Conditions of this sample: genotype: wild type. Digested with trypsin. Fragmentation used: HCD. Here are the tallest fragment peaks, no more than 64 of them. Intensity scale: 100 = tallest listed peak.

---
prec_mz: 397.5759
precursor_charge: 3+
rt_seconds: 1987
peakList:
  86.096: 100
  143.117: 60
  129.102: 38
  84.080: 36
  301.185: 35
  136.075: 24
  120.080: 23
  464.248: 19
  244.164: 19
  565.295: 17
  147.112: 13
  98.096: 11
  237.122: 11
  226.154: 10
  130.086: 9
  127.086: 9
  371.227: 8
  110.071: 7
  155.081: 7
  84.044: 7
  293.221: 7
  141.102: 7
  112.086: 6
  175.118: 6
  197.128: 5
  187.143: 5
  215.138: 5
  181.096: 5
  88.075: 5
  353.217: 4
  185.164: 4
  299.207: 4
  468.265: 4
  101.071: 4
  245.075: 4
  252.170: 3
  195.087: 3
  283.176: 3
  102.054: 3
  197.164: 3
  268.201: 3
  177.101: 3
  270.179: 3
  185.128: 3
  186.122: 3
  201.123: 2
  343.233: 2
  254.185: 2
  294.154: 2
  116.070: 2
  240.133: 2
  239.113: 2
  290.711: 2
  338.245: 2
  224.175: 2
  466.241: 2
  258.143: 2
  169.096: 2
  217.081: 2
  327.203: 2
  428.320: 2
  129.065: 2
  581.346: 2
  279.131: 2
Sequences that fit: {"[Carbamidomethyl]-IKLTITYGPK": "leaning, 70%"}
Measured neutral mass: 1189.706 Da
Peak labels: 84.080 is imm(K-NH3), 86.096 is imm(L/I), 127.086 is internal GP-CO, 129.102 is y1-H2O, 130.086 is y1-NH3, 136.075 is imm(Y), 141.102 is b2-H2O^2, 143.117 is a1, 147.112 is y1, 155.081 is internal GP, 187.143 is internal LT-CO, 197.128 is internal LT-H2O, 215.138 is internal LT, 226.154 is y2-H2O, 244.164 is y2, 283.176 is y3-H2O, 299.207 is b2, 301.185 is y3, 343.233 is internal KLT, 464.248 is y4, 565.295 is y5